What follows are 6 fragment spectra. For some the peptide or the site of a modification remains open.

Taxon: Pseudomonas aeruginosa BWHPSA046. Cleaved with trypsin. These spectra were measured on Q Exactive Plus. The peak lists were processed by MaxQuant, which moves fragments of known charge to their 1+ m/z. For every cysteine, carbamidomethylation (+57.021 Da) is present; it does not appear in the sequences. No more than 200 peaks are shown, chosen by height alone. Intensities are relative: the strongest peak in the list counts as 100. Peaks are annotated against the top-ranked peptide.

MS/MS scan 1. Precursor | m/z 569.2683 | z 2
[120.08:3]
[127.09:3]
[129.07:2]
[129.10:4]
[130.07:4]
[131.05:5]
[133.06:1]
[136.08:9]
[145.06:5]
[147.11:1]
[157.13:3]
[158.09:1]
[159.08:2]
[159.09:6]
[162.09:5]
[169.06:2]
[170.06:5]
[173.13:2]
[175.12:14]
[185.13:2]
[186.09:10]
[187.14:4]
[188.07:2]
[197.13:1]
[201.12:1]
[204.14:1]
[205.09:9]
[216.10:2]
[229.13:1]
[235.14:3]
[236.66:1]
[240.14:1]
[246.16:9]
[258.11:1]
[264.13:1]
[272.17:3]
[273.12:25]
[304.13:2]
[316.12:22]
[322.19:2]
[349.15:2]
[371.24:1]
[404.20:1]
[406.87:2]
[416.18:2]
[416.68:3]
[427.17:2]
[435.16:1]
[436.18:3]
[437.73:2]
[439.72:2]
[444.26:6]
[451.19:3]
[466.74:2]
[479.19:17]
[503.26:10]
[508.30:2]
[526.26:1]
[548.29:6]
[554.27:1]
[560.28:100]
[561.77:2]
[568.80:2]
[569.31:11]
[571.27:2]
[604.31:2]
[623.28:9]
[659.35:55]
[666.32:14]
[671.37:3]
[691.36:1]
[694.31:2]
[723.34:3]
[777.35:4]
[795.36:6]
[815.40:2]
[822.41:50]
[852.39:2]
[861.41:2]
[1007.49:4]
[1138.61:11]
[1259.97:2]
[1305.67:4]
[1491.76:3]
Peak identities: nothing assigned
Assignment: not identified
Neutral mass: 1136.522 Da

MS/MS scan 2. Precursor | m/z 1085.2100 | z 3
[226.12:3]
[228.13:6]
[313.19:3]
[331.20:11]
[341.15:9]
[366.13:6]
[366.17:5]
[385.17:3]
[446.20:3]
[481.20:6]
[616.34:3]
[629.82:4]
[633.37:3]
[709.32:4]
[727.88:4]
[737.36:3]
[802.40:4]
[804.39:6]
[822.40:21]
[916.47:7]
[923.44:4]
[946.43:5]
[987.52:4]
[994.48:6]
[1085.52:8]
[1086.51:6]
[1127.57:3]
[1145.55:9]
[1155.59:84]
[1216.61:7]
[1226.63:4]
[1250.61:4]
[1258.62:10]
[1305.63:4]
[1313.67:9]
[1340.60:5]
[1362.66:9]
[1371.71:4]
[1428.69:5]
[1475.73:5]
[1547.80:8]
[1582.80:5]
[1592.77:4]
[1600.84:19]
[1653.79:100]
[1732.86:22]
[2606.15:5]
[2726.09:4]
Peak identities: 616.34 [y5] | 916.47 [y7 +NW] | 1155.59 [y10 +PAA] | 1226.63 [y11 +A] | 1313.67 [y12 +S] | 1428.69 [y13 +D] | 1653.79 [y15 +PQ] | 1216.61 [y22(2+)] | 366.17 [b3 +EVH] | 709.32 [b6 +IDD] | 822.40 [b7 +L] | 1145.55 [b10 +PPE] | 1258.62 [b11 +L] | 629.82 [b11(2+)] | 1371.71 [b12 +L] | 1600.84 [b14 +TQ] | 804.39 [b7-H2O] | 727.88 [b13-H2O(2+)] | 1582.80 [b14-H2O] | 226.12 [QP internal] | 313.19 [QAL internal] | 341.15 [PQD internal] | 481.20 [HIDD internal]
Assignment: EVHIDDLPPELLTQPQDSAPAANWEQALR
How sure: 0.90
Error: +0.9 ppm; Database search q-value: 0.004; Neutral mass: 3252.608 Da

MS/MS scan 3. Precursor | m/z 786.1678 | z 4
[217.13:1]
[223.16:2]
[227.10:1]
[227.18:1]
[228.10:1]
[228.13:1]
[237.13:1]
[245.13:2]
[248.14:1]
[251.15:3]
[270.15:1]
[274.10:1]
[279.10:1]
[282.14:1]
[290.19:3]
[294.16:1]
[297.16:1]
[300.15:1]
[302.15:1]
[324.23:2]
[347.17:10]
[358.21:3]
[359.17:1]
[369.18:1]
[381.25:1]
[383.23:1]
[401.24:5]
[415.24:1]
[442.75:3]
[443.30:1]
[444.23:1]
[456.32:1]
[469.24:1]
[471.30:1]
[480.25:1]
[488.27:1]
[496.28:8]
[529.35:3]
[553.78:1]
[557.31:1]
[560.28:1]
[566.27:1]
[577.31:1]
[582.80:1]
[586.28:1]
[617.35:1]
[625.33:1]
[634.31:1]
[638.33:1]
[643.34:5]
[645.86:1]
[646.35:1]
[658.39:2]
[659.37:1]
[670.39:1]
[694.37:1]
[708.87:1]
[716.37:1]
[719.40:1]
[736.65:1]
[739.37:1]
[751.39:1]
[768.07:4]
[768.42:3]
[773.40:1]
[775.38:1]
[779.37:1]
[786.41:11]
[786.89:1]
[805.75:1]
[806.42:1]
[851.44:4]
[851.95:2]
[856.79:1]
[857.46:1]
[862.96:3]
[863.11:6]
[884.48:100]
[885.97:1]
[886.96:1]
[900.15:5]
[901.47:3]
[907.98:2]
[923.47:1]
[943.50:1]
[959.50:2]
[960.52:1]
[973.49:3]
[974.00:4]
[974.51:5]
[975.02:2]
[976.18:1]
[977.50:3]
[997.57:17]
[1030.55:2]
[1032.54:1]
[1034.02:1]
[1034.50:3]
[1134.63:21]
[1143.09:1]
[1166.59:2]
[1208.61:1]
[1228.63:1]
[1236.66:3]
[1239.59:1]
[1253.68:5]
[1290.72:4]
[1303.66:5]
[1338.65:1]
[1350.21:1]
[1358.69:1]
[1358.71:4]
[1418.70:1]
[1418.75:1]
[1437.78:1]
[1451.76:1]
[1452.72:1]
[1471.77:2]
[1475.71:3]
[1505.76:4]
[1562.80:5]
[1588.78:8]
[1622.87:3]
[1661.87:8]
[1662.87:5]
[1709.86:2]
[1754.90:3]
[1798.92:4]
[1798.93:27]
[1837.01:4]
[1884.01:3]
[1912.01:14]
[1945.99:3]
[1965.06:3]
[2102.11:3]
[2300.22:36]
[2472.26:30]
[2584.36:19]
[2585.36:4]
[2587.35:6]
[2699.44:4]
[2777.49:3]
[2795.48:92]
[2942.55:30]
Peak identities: 529.35 [y5] | 658.39 [y6 +E] | 884.48 [y8 +PE] | 442.75 [y8(2+)] | 997.57 [y9 +I] | 1134.63 [y10 +H] | 617.35 [y11(2+) +V] | 1290.72 [y12 +G] | 645.86 [y12(2+)] | 1437.78 [y13 +F] | 719.40 [y13(2+)] | 1622.87 [y15 +NA] | 1837.01 [y17 +LT] | 1965.06 [y18 +Q] | 2102.11 [y19 +H] | 2300.22 [y21 +PT] | 805.75 [y22(3+) +D] | 2472.26 [y23 +G] | 900.15 [y25(3+) +LI] | 2795.48 [y26 +P] | 2942.55 [y27 +F] | 1471.77 [y27(2+)] | 347.17 [b3 +AQF] | 444.23 [b4 +P] | 557.31 [b5 +L] | 670.39 [b6 +I] | 1418.75 [b13] | 974.51 [y18-NH3(2+)] | 2777.49 [y26-H2O] | 751.39 [b14-H2O(2+)] | 217.13 [FP-CO internal] | 223.16 [HI-CO internal] | 227.18 [LI internal] | 237.13 [VH internal] | 245.13 [FP internal] | 251.15 [HI internal] | 282.14 [EGL-H2O internal] | 294.16 [GVH internal] | 300.15 [EGL internal] | 324.23 [PLI internal] | 358.21 [FPL internal] | 471.30 [FPLI internal] | 480.25 [THQL internal] | 496.28 [PLIGD internal] | 577.31 [PTHQL internal]
Assignment: AQFPLIGDPTHQLTNAFGVHIPEEGLALR
How sure: 0.99
Error: +0.4 ppm; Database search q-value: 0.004; Neutral mass: 3140.642 Da

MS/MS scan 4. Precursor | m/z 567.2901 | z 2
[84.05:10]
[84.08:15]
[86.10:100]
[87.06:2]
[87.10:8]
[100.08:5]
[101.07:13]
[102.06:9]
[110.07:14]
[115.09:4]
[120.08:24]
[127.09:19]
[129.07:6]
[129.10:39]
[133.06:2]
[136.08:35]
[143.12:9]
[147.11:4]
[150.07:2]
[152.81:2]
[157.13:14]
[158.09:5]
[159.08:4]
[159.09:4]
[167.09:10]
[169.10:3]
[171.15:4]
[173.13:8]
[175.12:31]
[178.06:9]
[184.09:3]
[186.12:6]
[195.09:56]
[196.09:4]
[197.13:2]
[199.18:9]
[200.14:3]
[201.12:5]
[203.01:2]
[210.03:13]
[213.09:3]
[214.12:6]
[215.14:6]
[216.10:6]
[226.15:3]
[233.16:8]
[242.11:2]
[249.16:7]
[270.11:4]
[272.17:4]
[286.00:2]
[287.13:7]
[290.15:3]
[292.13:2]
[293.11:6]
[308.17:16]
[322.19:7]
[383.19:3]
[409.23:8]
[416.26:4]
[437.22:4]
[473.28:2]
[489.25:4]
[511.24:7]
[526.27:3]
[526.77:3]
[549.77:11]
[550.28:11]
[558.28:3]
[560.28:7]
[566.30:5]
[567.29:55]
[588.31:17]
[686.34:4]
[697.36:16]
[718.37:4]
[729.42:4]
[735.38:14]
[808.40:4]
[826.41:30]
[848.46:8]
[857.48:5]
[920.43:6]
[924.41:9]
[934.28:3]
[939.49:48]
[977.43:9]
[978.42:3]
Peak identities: 175.12 [y1 +R] | 697.36 [y5] | 826.41 [y6 +E] | 939.49 [y7 +L] | 195.09 [b2 +GH] | 308.17 [b3 +L] | 437.22 [b4 +E] | 158.09 [y1-NH3] | 287.13 [y2-NH3] | 808.40 [y6-H2O] | 167.09 [a2] | 558.28 [precursor-H2O(2+)] | 567.29 [precursor(2+)] | 84.05 [Imm-E-H2O] | 86.10 [Imm-L/I] | 102.06 [Imm-E] | 110.07 [Imm-H] | 120.08 [Imm-F] | 87.10 [Imm-L/I iso1] | 196.09 [b2 iso1]
Assignment: GHLEFFVER
How sure: 0.55
Neutral mass: 1132.566 Da

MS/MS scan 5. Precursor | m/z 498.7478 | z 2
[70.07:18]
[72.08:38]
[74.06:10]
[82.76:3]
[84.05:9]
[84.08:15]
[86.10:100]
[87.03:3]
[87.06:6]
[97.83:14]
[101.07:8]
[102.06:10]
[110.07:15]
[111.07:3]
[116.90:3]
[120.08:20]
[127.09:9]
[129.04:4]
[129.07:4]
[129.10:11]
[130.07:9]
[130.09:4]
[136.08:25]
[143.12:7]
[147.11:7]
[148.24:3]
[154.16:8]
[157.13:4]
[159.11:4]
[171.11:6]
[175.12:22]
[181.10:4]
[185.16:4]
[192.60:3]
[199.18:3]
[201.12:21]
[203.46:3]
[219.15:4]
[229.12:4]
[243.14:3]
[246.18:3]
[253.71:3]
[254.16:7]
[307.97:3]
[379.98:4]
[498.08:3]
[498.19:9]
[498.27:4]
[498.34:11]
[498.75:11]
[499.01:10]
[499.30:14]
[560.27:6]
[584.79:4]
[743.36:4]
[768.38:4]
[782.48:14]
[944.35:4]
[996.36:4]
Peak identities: nothing assigned
Assignment: no confident match
Neutral mass: 995.481 Da

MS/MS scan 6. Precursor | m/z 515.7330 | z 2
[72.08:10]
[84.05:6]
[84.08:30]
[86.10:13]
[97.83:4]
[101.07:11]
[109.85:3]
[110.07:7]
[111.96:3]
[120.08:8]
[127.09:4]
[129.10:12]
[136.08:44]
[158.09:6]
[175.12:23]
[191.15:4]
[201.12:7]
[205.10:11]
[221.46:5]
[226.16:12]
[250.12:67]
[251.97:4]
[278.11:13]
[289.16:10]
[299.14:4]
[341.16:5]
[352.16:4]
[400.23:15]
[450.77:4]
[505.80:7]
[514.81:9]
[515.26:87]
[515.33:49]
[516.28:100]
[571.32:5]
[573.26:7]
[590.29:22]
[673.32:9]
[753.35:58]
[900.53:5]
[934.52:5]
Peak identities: nothing assigned
Assignment: no confident match
Neutral mass: 1029.451 Da